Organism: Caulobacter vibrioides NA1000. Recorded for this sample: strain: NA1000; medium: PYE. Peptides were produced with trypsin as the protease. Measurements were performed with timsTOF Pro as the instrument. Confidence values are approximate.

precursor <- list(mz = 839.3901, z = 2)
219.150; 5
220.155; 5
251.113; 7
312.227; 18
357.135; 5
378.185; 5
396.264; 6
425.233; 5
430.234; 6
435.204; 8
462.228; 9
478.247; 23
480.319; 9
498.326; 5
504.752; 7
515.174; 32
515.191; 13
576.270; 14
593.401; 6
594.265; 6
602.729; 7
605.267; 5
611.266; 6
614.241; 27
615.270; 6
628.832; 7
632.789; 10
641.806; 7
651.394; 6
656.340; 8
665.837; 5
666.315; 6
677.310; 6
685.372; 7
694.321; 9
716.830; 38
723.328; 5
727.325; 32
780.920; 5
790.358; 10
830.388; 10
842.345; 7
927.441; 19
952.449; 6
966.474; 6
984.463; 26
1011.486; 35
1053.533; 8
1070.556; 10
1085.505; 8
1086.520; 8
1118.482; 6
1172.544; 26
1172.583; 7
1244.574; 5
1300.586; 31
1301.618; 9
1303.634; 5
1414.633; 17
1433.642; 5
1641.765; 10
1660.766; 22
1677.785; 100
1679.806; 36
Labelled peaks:
| m/z | ion |
|---|---|
| 515.174 | y(4) |
| 614.241 | y(5) |
| 727.325 | y(6) |
| 927.441 | y(8) |
| 984.463 | y(9) |
| 1085.505 | y(10) |
| 1172.544 | y(11) |
| 1300.586 | y(13) |
| 378.185 | b(3) |
| 435.204 | b(4) |
| 694.321 | b(7) |
| 641.806 | y(13)-H2O++ |
| 219.150 | a(2) |
| 830.388 | p-H2O++ |
| 1677.785 | p |
Top candidate: VFMGASTGSLLVHDDE (firm)
Modifications: none
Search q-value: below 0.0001
Protein: Dihydroorotase (CCNA_00392, A0A0H3C5S1)
Termini: one end was not made by the enzyme
Order taken from the database: V1-M3, S9-L10, H13-E16